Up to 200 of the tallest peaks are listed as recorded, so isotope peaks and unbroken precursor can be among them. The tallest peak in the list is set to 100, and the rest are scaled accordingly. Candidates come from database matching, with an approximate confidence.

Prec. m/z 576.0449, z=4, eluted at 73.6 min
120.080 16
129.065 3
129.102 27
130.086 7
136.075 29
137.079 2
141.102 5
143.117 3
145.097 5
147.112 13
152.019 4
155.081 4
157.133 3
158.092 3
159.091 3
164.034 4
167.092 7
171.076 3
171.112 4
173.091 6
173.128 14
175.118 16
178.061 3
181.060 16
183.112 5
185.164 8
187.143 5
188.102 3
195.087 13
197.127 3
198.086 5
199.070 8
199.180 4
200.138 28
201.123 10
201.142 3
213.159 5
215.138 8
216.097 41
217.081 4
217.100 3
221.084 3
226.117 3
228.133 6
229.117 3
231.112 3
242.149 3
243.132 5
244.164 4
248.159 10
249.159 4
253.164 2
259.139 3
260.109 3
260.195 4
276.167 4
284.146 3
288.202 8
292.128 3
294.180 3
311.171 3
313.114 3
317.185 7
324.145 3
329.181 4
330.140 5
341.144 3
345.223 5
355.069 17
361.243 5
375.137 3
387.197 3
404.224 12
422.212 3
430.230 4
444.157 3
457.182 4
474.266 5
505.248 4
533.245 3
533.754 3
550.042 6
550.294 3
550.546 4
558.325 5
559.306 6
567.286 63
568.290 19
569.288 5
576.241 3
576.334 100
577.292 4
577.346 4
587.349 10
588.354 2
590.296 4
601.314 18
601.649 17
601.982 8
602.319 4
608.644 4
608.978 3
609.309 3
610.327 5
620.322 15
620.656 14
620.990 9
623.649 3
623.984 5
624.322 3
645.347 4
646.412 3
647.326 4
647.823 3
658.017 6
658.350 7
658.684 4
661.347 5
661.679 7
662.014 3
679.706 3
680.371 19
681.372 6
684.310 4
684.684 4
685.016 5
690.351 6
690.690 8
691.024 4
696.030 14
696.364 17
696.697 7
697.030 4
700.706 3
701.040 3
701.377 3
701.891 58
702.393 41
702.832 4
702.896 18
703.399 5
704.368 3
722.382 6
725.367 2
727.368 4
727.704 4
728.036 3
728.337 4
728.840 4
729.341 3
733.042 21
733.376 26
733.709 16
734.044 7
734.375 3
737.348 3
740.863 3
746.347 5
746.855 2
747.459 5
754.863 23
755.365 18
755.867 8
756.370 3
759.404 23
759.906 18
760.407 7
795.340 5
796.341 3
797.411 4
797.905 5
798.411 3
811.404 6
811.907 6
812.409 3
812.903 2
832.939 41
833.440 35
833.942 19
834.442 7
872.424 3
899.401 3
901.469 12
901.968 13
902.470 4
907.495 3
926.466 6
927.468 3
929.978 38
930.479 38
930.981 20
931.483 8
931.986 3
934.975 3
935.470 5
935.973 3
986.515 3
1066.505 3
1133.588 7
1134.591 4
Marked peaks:
  175.118 y1 +R
  276.167 y2 +T
  404.224 y3 +Q
  567.286 y4 +Y
  284.146 y4(2+)
  680.371 y5 +I
  907.495 y7 +NI
  1133.588 y9 +PE
  645.347 y10(2+) +R
  701.891 y11(2+) +I
  759.404 y12(2+) +D
  832.939 y13(2+) +F
  901.469 y14(2+) +H
  601.314 y14(3+)
  929.978 y15(2+) +G
  620.322 y15(3+)
  986.515 y16(2+) +I
  658.017 y16(3+)
  696.030 y17(3+) +N
  216.097 b2 +SQ
  330.140 b3 +N
  899.401 b8
  754.863 b13(2+)
  811.404 b14(2+) +I
  158.092 y1-NH3
  259.139 y2-NH3
  387.197 y3-NH3
  198.086 b2-H2O
  199.070 b2-NH3
  313.114 b3-NH3
  746.347 b13-NH3(2+)
  188.102 a2
  143.117 int. IG-CO
  167.092 int. GH-CO
  171.112 int. IG
  195.087 int. GH
  200.138 int. NI-CO
  201.123 int. DI-CO
  228.133 int. NI
  229.117 int. DI
  292.128 int. YQ
  341.144 int. PEN
  422.212 int. NIGH
  457.182 int. GHFD
  120.080 imm F
  136.075 imm Y
  137.079 imm Y 13C
  201.142 int. NI-CO 13C
  217.100 b2 13C
  568.290 y4 13C
  569.288 y4 13C2
  601.649 y14(3+) 13C
  601.982 y14(3+) 13C2
  602.319 y14(3+) 13C3
  620.656 y15(3+) 13C
  620.990 y15(3+) 13C2
  658.350 y16(3+) 13C
  658.684 y16(3+) 13C2
  681.372 y5 13C
  696.364 y17(3+) 13C
  696.697 y17(3+) 13C2
  697.030 y17(3+) 13C3
  702.393 y11(2+) 13C
  702.896 y11(2+) 13C2
  703.399 y11(2+) 13C3
  746.855 b13-NH3(2+) 13C
  755.365 b13(2+) 13C
  755.867 b13(2+) 13C2
  756.370 b13(2+) 13C3
  759.906 y12(2+) 13C
  760.407 y12(2+) 13C2
  811.907 b14(2+) 13C
  812.409 b14(2+) 13C2
  833.440 y13(2+) 13C
  833.942 y13(2+) 13C2
  834.442 y13(2+) 13C3
  901.968 y14(2+) 13C
  902.470 y14(2+) 13C2
  930.479 y15(2+) 13C
  930.981 y15(2+) 13C2
  931.483 y15(2+) 13C3
  1134.591 y9 13C
Peptide matches:
1. SQNIGHFDIRPENIIYQTR, probability 99%
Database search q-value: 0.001 | Protein: Titin (Ttn, A2ASS6) | Residues: 33153-33171 | Neutral mass: 2300.150 Da

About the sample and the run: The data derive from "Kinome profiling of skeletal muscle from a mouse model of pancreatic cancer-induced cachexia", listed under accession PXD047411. Sample: Mus musculus. Sample conditions: strain: C57BL/6J; material: quadriceps muscle; extract: multiplexed kinase inhibitor bead enrichment. Digest: trypsin. Instrument = Q Exactive HF; fragmentation = HCD.